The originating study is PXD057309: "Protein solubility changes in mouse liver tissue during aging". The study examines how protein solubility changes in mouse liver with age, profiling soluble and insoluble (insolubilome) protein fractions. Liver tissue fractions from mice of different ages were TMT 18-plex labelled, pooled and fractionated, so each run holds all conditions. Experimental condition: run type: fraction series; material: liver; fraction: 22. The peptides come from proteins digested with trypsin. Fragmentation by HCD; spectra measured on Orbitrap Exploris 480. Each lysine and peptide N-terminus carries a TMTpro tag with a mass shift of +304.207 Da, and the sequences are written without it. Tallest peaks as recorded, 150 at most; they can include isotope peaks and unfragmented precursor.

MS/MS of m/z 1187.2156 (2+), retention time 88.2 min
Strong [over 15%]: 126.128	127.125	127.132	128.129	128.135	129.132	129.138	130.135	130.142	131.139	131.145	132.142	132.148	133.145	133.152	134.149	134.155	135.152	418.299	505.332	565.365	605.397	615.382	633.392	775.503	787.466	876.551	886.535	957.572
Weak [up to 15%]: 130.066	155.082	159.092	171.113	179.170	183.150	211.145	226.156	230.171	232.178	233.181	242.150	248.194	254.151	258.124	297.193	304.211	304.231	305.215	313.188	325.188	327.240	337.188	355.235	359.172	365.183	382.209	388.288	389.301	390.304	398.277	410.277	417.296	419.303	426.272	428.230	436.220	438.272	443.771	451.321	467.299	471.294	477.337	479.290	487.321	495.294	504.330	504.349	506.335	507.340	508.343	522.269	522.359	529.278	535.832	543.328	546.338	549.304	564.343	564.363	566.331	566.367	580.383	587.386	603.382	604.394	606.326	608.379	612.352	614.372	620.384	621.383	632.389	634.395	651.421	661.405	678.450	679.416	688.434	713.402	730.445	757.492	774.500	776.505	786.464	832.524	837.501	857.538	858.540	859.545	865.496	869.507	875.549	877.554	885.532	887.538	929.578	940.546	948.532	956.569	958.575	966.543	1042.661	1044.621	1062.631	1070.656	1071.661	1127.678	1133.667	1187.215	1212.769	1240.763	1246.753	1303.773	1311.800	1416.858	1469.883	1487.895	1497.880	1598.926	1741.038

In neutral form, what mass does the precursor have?
2372.417 Da, obtained as 2 × (m/z − 1.00728).

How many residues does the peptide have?
The peptide has 18 residues.

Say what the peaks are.
mz,ion
775.50,y5
633.39,b3
132.14,reporter ion
127.13,reporter ion
131.15,reporter ion
418.30,b1
565.37,y3
131.14,reporter ion
128.14,reporter ion
129.13,reporter ion
132.15,reporter ion
133.15,reporter ion
127.13,reporter ion
128.13,reporter ion
505.33,b2
126.13,reporter ion
957.57,b7
130.14,reporter ion
886.54,b6
876.55,y6
133.15,reporter ion
134.15,reporter ion
135.15,reporter ion
129.14,reporter ion
130.14,reporter ion
134.16,reporter ion
605.40,a3
615.38,b3-H2O
787.47,b5
390.30,a1
305.22,tag ion
858.54,y6-H2O
508.34,y2
1070.66,b8
451.32,y1
1062.63,y7
325.19,PGVA internal
1133.67,y8
1127.68,b9
1303.77,y10
1311.80,b11
1240.76,b10
776.51,y5 13C
254.15,PGV internal
487.32,b2-H2O
438.27,PGVAI internal
678.45,y4
495.29,PGVAIG internal
1741.04,y15
1187.22,precursor²⁺
634.40,b3 13C
1487.90,y12
159.09,imm W
477.34,a2
1416.86,y11
242.15,AIG internal
1598.93,b13
730.45,b4
1246.75,y9
155.08,PG internal
1212.77,a10
1469.88,y12-H2O
958.58,b7 13C
929.58,a7
887.54,b6 13C
877.55,y6 13C
1497.88,b12
355.24,AIGL internal
1042.66,a8
1044.62,y7-H2O
940.55,b7-NH3
382.21,QPGV internal
258.12,AW internal
506.34,b2 13C
171.11,VA internal
1071.66,b8 13C
566.37,y3 13C
419.30,b1 13C
183.15,PL-CO internal
428.23,GLAW internal
359.17,AWT internal
869.51,b6-NH3
211.15,PL internal
859.55,y6-H2O 13C

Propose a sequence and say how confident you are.
LSQPGVAIGLAWTPLGGK (confident, 99%)